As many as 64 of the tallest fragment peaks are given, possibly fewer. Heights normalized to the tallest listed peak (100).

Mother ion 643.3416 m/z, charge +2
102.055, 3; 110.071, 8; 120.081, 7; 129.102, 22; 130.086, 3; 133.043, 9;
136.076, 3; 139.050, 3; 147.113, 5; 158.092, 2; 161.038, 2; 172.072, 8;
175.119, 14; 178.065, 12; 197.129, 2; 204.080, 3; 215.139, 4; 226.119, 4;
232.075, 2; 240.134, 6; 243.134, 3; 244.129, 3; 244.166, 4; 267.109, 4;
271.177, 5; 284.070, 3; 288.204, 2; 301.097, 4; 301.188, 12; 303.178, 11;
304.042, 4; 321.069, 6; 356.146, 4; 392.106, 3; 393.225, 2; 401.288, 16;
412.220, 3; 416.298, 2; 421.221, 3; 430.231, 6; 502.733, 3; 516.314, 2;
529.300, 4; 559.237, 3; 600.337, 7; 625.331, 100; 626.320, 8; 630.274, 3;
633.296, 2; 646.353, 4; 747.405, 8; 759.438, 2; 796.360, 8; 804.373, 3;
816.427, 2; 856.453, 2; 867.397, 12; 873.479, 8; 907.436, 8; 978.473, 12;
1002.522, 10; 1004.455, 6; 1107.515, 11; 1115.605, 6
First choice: unidentified
Precursor neutral mass: 1284.669 Da

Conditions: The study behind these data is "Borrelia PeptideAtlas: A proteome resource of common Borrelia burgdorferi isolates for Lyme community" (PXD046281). Sample organism: Borreliella burgdorferi. Recorded for this sample: run type: fraction series; strain: B31-5A4; extract: total proteome, high pH reversed-phase fractionation; fraction: fraction 7.